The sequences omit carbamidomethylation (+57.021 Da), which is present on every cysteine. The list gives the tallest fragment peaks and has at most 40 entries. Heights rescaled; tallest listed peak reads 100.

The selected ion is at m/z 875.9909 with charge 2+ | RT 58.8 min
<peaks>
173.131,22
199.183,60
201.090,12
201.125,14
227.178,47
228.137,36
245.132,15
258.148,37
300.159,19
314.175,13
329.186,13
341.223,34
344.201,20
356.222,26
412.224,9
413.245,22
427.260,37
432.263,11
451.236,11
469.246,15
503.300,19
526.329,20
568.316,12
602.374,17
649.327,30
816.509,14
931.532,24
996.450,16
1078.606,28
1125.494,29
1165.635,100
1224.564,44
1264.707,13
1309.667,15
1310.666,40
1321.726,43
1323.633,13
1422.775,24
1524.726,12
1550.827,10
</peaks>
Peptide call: SLGATGVSFDTIVASGLR
Assignment confidence: 0.90
Mods: none; Elemental formula: C76H127N21O26; Calculated monoisotopic mass: 1749.9261 Da; Precursor error: +23.5 ppm; Cleavages seen: 12 of 17; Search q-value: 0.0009; Protein's organism: Carnobacterium maltaromaticum
What each peak is:
m/z 173.131: a2
m/z 201.125: b2
m/z 258.148: b3
m/z 329.186: b4
m/z 412.224: b5-H2O
m/z 432.263: y4
m/z 469.246: b6-H2O
m/z 503.300: y5
m/z 568.316: b7-H2O
m/z 602.374: y6
m/z 816.509: y8
m/z 931.532: y9
m/z 1078.606: y10
m/z 1165.635: y11
m/z 1264.707: y12
m/z 1321.726: y13
m/z 1422.775: y14
m/z 1550.827: y16
Probable co-eluting peptide: LIEAVVETDEELMMK [z=2] - b2 227.178, b3 356.222, b4 427.260, b5 526.329, y8 996.450, y9 1125.494, y10 1224.564, y11 1323.633

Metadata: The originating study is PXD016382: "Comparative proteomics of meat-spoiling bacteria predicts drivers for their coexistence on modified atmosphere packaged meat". Experimental condition: material: bacterial cells; medium: meat simulation medium; time: exponential growth phase. For digestion, trypsin was used. The spectra come from Q Exactive HF-X, and fragmentation was by HCD.